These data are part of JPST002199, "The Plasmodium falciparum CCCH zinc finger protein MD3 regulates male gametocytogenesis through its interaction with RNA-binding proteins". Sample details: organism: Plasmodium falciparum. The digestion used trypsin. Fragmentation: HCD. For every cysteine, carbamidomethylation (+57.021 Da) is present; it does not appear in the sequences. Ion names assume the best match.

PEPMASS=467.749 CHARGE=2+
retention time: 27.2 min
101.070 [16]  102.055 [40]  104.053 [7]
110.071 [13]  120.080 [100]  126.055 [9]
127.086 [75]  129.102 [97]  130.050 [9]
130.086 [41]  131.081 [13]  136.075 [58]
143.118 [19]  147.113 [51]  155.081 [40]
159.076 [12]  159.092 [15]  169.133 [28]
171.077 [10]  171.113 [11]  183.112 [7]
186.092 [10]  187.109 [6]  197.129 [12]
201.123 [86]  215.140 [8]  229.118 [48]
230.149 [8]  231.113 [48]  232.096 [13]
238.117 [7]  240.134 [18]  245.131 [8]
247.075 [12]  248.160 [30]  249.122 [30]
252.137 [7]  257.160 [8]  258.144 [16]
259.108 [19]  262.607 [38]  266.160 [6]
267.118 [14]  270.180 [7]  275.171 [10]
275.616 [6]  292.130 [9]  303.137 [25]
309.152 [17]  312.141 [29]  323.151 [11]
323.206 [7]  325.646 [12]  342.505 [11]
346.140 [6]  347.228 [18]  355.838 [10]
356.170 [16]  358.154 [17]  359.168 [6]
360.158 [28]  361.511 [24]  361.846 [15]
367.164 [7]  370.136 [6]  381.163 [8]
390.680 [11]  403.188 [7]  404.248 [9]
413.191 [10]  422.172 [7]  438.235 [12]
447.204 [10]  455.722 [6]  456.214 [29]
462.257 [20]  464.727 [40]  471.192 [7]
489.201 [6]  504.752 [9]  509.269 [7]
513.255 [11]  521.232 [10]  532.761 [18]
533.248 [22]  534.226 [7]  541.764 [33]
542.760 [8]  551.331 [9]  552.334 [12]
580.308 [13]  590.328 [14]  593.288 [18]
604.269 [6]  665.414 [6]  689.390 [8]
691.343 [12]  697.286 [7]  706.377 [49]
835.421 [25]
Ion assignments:
102.06,Imm-E
104.05,Imm-M
129.10,y1-H2O
130.09,y1-NH3
147.11,y1
201.12,a2
229.12,b2
230.15,y2-H2O
248.16,y2
346.14,int. MDV
347.23,y3
360.16,int. LMD
462.26,y4
489.20,int. ELMD
706.38,y6
835.42,y7
ID: VELMDVTK
Confidence: 0.99
Other candidates: n/a
Modified residues: none; Formula: C40H71N9O14S; Theoretical neutral mass: 933.4841 Da; Share of listed intensity explained: 29%; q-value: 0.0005; Precursor neutral mass: 933.483 Da; Order not shown by the fragments: L3-M4